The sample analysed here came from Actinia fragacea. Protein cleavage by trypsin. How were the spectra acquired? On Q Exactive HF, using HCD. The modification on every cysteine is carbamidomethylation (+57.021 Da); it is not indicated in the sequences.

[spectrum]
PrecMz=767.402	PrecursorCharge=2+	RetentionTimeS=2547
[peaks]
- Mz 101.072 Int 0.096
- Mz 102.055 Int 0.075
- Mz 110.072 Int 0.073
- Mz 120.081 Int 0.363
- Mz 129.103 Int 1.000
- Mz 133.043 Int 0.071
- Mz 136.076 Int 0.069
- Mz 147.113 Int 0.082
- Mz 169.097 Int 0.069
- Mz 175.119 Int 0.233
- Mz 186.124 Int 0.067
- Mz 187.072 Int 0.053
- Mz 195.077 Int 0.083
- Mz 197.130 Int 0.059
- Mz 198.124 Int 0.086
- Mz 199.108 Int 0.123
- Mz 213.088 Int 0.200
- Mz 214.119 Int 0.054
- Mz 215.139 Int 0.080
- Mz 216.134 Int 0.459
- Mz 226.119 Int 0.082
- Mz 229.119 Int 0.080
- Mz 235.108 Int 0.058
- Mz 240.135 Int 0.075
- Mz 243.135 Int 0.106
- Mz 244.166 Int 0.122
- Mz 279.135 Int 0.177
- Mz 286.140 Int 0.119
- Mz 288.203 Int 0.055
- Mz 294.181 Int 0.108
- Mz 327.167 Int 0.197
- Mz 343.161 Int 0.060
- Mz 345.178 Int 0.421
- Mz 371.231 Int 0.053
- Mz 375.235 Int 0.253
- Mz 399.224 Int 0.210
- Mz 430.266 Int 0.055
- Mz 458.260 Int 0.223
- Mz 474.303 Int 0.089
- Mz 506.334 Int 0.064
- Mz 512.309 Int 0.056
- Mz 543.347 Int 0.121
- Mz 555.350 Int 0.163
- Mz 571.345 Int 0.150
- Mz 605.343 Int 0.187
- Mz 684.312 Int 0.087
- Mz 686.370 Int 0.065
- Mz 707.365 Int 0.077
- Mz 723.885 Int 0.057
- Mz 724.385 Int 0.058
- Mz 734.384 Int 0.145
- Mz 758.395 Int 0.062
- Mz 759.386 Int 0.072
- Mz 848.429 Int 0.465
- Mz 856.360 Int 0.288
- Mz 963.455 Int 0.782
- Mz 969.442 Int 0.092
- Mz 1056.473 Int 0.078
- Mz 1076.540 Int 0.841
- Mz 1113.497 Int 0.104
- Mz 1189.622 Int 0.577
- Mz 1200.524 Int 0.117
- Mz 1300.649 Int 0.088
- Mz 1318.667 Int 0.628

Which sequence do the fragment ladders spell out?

Precursor m/z 767.402, charge 2+, neutral mass 1532.789 Da.

y ions read from the C-terminal end; the starting point is water plus a proton (19.018):
y1 175.119: +156.101 = R
y2 288.203: +113.084 = L/I
y3 375.235: +87.032 = S
y4 474.303: +99.068 = V
y5 605.343: +131.040 = M
y6 734.384: +129.041 = E
y7 848.429: +114.045 = N
y8 963.455: +115.026 = D
y9 1076.540: +113.085 = L/I
y10 1189.622: +113.082 = L/I
y11 1318.667: +129.045 = E
Delta mass, final y ion to intact peptide (MH+): 215.13 = a gap that could be K + S

b series, read from the N-terminus, beginning at a proton (1.007):
b2 216.134: +215.127 = a gap that could be K + S
b3 345.178: +129.044 = E
b4 458.260: +113.082 = L/I
b5 571.345: +113.085 = L/I
b6 686.370: +115.025 = D

Sequence with mass gaps: [215.127 Da]ELLDNEMVSLR. I and L are not distinguished.

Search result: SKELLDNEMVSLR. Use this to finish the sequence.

215.127: SK, 215.127 by calculation
The whole peptide comes to 1532.787 Da, against 1532.789 measured.

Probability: 0.99
Fragment matches:
m/z 175.119: y(1)
m/z 288.203: y(2)
m/z 375.235: y(3)
m/z 474.303: y(4)
m/z 605.343: y(5)
m/z 734.384: y(6)
m/z 848.429: y(7)
m/z 963.455: y(8)
m/z 1076.540: y(9)
m/z 1189.622: y(10)
m/z 1318.667: y(11)
m/z 723.885: y(12)++
m/z 216.134: b(2)
m/z 345.178: b(3)
m/z 458.260: b(4)
m/z 571.345: b(5)
m/z 686.370: b(6)
m/z 1300.649: y(11)-H2O
m/z 198.124: b(2)-H2O
m/z 199.108: b(2)-NH3
m/z 327.167: b(3)-H2O
m/z 430.266: a(4)
m/z 543.347: a(5)
m/z 758.395: prec-H2O++
m/z 215.139: internal EL-CO
m/z 229.119: internal LD
m/z 243.135: internal EL
m/z 343.161: internal LDN
m/z 371.231: internal KEL
m/z 102.055: Imm-E
m/z 724.385: y(12)++ isotope